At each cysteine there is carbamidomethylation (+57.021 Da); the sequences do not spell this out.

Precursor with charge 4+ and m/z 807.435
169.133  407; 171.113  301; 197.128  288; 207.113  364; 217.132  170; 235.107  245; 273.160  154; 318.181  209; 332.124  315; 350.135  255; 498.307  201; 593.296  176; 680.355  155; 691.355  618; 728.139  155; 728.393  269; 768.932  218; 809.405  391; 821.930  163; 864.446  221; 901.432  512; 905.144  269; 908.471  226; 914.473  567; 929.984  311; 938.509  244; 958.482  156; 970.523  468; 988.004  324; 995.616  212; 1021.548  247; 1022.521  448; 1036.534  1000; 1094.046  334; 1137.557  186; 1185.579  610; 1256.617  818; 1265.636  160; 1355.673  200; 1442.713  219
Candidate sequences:
* IGFPVILRPAFTLGGTGSSVAYNVEEFKEK, probability 90%
Modifications: none; Monoisotopic mass: 3225.7074 Da; Share of listed intensity explained: 42%; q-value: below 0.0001; From protein: Carbamoyl phosphate synthase large chain, N-terminal section (carB1, O67869); Residues: 162-191; Neutral mass: 3225.711 Da; Order not shown by the fragments: I1-G2, P4-V5, I6-L13, G14-S18, E26-K30
Peak assignments: 1256.617 (y10+), 1185.579 (y9+), 901.432 (y17++), 970.523 (y27+++), 1022.521 (y8+), 809.405 (y6+), 171.113 (b2+), 905.144 (y25+++), 728.393 (y27++++ 13C), 908.471 (y7+), 1442.713 (y12+), 318.181 (b3+), 1355.673 (y11+), 593.296 (y9++), 680.355 (y5+), 728.139 (y27++++)

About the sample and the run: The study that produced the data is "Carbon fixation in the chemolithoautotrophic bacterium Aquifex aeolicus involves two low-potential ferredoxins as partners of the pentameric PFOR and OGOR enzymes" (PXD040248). Sample: Aquifex aeolicus. Sample conditions: strain: VF5; material: cells; medium: SME mineral medium with H2/CO2 and thiosulfate; time: late exponential phase; extract: soluble fraction. Proteins were subjected to digestion with trypsin. These are HCD spectra acquired on Q Exactive.